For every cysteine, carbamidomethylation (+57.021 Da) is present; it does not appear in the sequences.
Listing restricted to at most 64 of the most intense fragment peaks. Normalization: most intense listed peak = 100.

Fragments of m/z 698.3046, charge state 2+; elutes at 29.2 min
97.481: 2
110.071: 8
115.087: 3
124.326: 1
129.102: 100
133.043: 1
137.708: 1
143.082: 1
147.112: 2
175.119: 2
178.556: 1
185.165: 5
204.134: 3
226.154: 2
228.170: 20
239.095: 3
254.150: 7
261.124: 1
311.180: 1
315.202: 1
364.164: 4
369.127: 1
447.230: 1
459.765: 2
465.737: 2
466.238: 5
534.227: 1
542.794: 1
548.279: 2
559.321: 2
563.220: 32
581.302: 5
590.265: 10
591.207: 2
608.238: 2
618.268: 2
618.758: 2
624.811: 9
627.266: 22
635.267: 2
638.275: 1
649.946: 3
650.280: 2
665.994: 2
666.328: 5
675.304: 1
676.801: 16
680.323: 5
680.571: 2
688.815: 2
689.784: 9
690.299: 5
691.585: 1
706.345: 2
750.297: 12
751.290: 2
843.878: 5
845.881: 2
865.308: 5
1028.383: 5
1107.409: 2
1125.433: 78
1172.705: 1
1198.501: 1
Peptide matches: {"[+43.0058]-VKPYDCPECGK": "99%"}
Modified residues: carbamylation on the N-terminus
Chemical formula: C58H90N16O20S2
Calculated monoisotopic mass: 1394.5959 Da
Error: -0.9 ppm
Share of listed intensity explained: 68%
Bond coverage: 9 of 10
Source protein: Zinc finger protein 460 (ZNF460, Q14592)
Taxon: Homo sapiens
Order taken from the database: P7-E8
Peak labels: a1 at 115.087, y1-H2O at 129.102, immonium C(cam) at 133.043, b1 at 143.082, y1 at 147.112, y2 at 204.134, internal KP at 226.154, b2-NH3 at 254.150, internal PY at 261.124, y3 at 364.164, y9^2 at 563.220, y5 at 590.265, y10-H2O^2 at 618.268, y10-NH3^2 at 618.758, y10^2 at 627.266, precursor-NH3^2 at 689.784, y6 at 750.297, y7 at 865.308, y8 at 1028.383, y9-H2O at 1107.409, y9 at 1125.433

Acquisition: Biological source: Homo sapiens. Conditions of this sample: strain: U2OS; extract: His10-SUMO-2 conjugate purification (denaturing). Cleaved with trypsin. Fragmented using HCD.